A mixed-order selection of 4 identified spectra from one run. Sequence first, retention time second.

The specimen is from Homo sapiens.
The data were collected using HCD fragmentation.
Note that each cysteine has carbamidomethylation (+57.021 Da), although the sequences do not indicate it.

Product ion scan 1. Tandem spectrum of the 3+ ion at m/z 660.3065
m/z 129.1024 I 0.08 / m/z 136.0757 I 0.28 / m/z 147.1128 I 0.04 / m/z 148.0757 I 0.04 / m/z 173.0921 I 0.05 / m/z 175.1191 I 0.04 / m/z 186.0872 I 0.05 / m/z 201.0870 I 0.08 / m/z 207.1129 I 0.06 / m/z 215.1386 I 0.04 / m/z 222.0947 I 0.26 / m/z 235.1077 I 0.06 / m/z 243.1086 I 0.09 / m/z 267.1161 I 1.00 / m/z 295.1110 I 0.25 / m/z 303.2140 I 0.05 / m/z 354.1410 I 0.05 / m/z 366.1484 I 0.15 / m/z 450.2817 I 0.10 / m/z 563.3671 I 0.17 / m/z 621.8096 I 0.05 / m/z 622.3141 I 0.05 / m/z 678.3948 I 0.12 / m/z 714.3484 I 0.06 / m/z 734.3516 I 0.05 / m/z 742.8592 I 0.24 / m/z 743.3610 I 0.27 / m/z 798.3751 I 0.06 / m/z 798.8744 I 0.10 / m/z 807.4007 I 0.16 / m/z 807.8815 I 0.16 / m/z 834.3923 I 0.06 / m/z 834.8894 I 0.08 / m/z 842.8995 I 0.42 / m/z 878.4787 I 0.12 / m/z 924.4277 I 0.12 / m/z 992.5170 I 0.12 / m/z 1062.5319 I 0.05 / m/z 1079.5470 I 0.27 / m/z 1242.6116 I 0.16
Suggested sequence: MYAEGGQYSNAEDIFRK
Confidence: high
Matched peaks:
- 129.1024: y_1-H2O
- 136.0757: immonium Y
- 147.1128: y_1
- 173.0921: int. AE-CO
- 186.0872: int. GQ
- 201.0870: int. AE
- 207.1129: int. YA-CO
- 235.1077: int. YA
- 243.1086: int. GGQ
- 267.1161: a_2
- 295.1110: b_2
- 303.2140: y_2
- 366.1484: b_3
- 450.2817: y_3
- 563.3671: y_4
- 621.8096: y_10(2+)
- 622.3141: y_10(2+) M+1
- 678.3948: y_5
- 714.3484: y_12(2+)
- 734.3516: y_13-NH3(2+)
- 742.8592: y_13(2+)
- 743.3610: y_13(2+) M+1
- 798.3751: y_14-H2O(2+)
- 798.8744: y_14-NH3(2+)
- 834.3923: y_15-NH3(2+)
- 834.8894: y_15-NH3(2+) M+1
- 842.8995: y_15(2+)
- 878.4787: y_7
- 924.4277: y_16(2+)
- 992.5170: y_8
- 1079.5470: y_9
- 1242.6116: y_10
RT: 39.4 min

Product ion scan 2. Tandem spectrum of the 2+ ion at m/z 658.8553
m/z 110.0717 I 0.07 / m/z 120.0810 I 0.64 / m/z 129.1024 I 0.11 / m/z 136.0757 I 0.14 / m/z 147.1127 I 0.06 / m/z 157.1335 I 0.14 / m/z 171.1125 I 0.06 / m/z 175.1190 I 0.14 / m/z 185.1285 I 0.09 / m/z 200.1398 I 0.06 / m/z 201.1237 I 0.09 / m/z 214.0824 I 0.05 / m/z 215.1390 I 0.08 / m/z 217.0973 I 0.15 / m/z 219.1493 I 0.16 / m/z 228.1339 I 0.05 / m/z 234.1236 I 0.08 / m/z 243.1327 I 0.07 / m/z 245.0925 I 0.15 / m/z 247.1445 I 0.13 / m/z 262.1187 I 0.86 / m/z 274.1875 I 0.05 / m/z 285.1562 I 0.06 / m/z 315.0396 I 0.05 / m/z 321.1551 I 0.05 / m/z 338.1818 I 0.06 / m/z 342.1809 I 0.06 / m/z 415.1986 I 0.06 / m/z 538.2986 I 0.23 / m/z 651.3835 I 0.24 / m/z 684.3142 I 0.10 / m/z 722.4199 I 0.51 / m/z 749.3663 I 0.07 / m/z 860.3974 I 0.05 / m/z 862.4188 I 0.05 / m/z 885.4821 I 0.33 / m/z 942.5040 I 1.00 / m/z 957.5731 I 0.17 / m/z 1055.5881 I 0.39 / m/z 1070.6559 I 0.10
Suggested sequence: FNIGYAITVYR
Confidence: high
Matched peaks:
- 120.0810: immonium F
- 136.0757: immonium Y
- 157.1335: int. AI-CO
- 171.1125: int. IG
- 175.1190: y_1
- 185.1285: int. AI
- 200.1398: int. NI-CO
- 201.1237: int. TV
- 215.1390: int. IT
- 228.1339: int. NI
- 234.1236: a_2
- 245.0925: b_2-NH3
- 262.1187: b_2
- 285.1562: int. NIG
- 321.1551: y_2-NH3
- 338.1818: y_2
- 415.1986: b_4-NH3
- 538.2986: y_4
- 651.3835: y_5
- 722.4199: y_6
- 885.4821: y_7
- 942.5040: y_8
- 1055.5881: y_9
RT: 51.0 min

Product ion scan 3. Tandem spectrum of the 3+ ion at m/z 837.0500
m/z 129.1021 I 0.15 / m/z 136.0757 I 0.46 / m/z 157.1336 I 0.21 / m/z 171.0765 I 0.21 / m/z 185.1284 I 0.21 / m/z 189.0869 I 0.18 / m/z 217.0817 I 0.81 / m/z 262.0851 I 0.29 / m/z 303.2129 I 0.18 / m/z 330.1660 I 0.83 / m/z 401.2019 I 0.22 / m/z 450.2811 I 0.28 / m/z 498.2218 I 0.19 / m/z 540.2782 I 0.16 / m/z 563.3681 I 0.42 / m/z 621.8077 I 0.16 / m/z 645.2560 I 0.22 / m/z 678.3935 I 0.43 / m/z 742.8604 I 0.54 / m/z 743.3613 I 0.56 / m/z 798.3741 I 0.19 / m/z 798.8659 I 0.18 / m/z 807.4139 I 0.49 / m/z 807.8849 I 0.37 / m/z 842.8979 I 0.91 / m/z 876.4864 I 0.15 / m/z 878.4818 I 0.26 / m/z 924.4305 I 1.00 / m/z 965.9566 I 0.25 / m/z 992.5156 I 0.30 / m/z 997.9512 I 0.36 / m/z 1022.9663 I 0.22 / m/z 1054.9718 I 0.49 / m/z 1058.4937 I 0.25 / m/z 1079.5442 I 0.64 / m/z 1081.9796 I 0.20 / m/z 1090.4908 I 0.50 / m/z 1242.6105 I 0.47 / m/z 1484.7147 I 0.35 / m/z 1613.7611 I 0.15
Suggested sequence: TDLANM[+15.9949]YAEGGQYSNAEDIFRK
Confidence: high
Matched peaks:
- 129.1021: y_1-H2O
- 136.0757: immonium Y
- 157.1336: int. LA-CO
- 185.1284: int. LA
- 189.0869: a_2
- 217.0817: b_2
- 262.0851: int. NM[+15.9949]
- 303.2129: y_2
- 330.1660: b_3
- 401.2019: b_4
- 450.2811: y_3
- 498.2218: b_5-NH3
- 540.2782: y_9(2+)
- 563.3681: y_4
- 621.8077: y_10(2+)
- 645.2560: b_6-NH3
- 678.3935: y_5
- 742.8604: y_13(2+)
- 743.3613: y_13(2+) M+1
- 798.3741: y_14-H2O(2+)
- 798.8659: y_14-NH3(2+)
- 842.8979: y_15(2+)
- 924.4305: y_16(2+)
- 965.9566: y_17-CH4SO(2+)
- 992.5156: y_8
- 997.9512: y_17(2+)
- 1022.9663: y_18-CH4SO(2+)
- 1054.9718: y_18(2+)
- 1058.4937: y_19-CH4SO(2+)
- 1079.5442: y_9
- 1081.9796: y_19-NH3(2+)
- 1090.4908: y_19(2+)
- 1242.6105: y_10
- 1484.7147: y_13
- 1613.7611: y_14
RT: 42.7 min

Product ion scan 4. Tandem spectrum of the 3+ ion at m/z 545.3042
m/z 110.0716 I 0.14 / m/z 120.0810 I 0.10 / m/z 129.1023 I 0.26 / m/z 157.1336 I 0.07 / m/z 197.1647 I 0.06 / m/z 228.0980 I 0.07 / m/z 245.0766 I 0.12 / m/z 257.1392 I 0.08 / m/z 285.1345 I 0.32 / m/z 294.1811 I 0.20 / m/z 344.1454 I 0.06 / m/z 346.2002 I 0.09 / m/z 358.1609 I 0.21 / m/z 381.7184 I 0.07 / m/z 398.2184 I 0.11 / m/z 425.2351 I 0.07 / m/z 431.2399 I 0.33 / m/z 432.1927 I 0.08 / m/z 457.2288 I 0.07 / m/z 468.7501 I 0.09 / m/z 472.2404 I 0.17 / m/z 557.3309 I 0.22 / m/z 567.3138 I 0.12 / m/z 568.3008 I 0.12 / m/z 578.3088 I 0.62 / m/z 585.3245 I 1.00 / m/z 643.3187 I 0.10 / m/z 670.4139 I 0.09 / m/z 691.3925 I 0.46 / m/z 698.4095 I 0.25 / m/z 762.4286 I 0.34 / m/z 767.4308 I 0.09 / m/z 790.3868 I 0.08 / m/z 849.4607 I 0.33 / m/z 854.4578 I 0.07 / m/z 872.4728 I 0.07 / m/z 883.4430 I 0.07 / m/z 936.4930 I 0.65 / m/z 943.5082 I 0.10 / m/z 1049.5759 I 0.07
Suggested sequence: KVDELISSAIFHFK
Confidence: high
Matched peaks:
- 110.0716: immonium H
- 120.0810: immonium F
- 129.1023: y_1-H2O
- 245.0766: int. DE
- 257.1392: int. FH-CO
- 285.1345: int. FH
- 294.1811: y_2
- 344.1454: int. VDE
- 346.2002: y_5(2+)
- 358.1609: int. DEL
- 381.7184: y_6(2+)
- 398.2184: int. IFH
- 425.2351: y_7(2+)
- 431.2399: y_3
- 457.2288: int. VDEL
- 468.7501: y_8(2+)
- 472.2404: b_4
- 557.3309: a_5
- 567.3138: b_5-H2O
- 568.3008: b_5-NH3
- 578.3088: y_4
- 585.3245: b_5
- 670.4139: a_6
- 691.3925: y_5
- 698.4095: b_6
- 762.4286: y_6
- 767.4308: b_7-H2O
- 849.4607: y_7
- 854.4578: b_8-H2O
- 872.4728: b_8
- 936.4930: y_8
- 943.5082: b_9
- 1049.5759: y_9
RT: 52.1 min